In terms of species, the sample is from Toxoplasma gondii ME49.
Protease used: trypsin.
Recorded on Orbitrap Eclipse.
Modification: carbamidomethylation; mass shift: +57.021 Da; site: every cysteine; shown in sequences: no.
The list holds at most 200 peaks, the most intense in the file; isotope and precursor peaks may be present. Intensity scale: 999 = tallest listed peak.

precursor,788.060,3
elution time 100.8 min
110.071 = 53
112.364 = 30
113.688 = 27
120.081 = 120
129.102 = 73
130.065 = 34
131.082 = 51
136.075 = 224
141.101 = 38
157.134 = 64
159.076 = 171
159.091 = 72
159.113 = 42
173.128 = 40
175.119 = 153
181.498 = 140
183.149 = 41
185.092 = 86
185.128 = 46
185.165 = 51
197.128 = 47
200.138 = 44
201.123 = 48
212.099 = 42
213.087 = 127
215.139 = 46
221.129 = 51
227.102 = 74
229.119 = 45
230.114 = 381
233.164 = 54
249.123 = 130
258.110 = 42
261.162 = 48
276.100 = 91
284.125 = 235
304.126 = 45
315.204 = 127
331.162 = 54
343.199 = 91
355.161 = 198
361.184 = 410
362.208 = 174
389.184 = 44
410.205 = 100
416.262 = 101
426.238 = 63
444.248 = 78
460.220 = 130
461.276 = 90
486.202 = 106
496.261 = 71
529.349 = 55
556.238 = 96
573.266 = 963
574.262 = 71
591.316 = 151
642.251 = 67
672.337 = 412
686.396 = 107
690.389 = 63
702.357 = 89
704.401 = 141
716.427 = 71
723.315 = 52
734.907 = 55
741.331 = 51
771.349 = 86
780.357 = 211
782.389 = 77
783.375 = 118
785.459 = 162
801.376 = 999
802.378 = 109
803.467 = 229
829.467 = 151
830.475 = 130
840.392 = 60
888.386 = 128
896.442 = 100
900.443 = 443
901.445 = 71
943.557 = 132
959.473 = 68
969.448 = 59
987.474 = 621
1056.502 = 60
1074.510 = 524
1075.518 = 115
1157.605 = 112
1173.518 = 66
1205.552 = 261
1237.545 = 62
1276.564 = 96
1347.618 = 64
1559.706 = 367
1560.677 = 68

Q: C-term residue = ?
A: Arginine (R).

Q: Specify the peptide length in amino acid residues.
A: The peptide is 23 residues long.

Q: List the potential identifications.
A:
1) SAAITFLVPDAAMSSVEVPDGER (confidence 99%)

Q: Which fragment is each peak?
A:
120.081: imm(F)
131.082: a2
157.134: internal AI-CO
159.076: b2
175.119: y1
185.092: internal PD-CO
185.128: internal AI
197.128: internal VP
201.123: internal VE-CO
213.087: internal PD
215.139: internal IT
221.129: internal TF-CO
229.119: internal VE
230.114: b3
233.164: internal FL-CO
249.123: internal TF
258.110: internal DAA
261.162: internal FL
284.125: internal PDA
315.204: a4
343.199: b4
355.161: internal PDAA
361.184: y3
362.208: internal ITF
426.238: b5-H2O
444.248: b5
461.276: internal TFLV
486.202: internal PDAAM
556.238: y5-NH3
573.266: y5
591.316: b6
672.337: y6
686.396: b7-H2O
704.401: b7
723.315: y14-NH3++
771.349: y15-H2O++
780.357: y15++
782.389: parent-NH3+++
783.375: y7-H2O
785.459: b8-H2O
801.376: y7
802.378: y7 isotope
803.467: b8
900.443: y8
901.445: y8 isotope
987.474: y9
1056.502: y10-H2O
1074.510: y10
1075.518: y10 isotope
1205.552: y11
1347.618: y13
1559.706: y15

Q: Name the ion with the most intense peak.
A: Ion: y7. m/z: 801.376. Corresponds to the last 7 residues (EVPDGER), charge 1+.

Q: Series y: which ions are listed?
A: y1, y3, y5, y6, y7, y8, y9, y10, y11, y13 and y15.

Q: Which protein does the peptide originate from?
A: K Homology domain-containing protein (TGME49_241170, S8FAG1), residues 533 to 555.

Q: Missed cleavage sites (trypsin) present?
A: There are none.